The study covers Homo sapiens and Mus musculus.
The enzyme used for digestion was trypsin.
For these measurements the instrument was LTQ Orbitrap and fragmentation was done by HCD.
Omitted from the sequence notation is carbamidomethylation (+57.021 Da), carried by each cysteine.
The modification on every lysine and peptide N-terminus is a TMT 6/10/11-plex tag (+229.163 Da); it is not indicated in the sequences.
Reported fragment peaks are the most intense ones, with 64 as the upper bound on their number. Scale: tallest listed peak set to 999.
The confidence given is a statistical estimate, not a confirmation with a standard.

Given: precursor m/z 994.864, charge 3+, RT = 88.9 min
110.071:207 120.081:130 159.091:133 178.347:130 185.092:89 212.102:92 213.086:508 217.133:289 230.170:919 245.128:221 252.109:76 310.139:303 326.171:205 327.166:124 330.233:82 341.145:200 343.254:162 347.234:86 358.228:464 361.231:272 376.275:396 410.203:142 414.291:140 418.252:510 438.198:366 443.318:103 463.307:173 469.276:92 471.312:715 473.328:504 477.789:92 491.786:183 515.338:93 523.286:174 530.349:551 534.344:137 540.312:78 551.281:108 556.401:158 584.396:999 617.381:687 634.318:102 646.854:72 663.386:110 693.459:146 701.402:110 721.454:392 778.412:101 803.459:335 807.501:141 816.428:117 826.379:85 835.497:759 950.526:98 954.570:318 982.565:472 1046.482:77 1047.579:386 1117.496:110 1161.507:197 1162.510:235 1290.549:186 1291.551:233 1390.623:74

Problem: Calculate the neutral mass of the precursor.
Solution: Take the m/z, subtract 1.00728, multiply what remains by 3, and you get 2981.570 Da.

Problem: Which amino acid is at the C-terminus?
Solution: K = lysine.

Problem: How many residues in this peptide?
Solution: It contains 23 residues.

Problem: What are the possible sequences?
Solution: QLLHNFPPDQLTSSGAPFWSGPK
Conf.: confident

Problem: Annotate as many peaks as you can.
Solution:
b3 584.396
whole tag 230.170
b5 835.497
b2 471.312
y4 617.381
y3 530.349
b5++ 418.252
internal-PD 213.086
y2 473.328
b6 982.565
b1 358.228
y1 376.275
b4 721.454
y7 1047.579
internal-PPDQ 438.198
y5 803.459
a6 954.570
internal-PPD 310.139
internal-FP-CO 217.133
b4++ 361.231
internal-FP 245.128
immonium H 110.071
internal-PDQ 341.145
b6++ 491.786
a3 556.401
a4 693.459
a5 807.501
immonium W 159.091
immonium F 120.081
internal-PPDQL 551.281
a2 443.318
y6 950.526
internal-PD-CO 185.092
a1 330.233
b7++ 540.312
internal-HN 252.109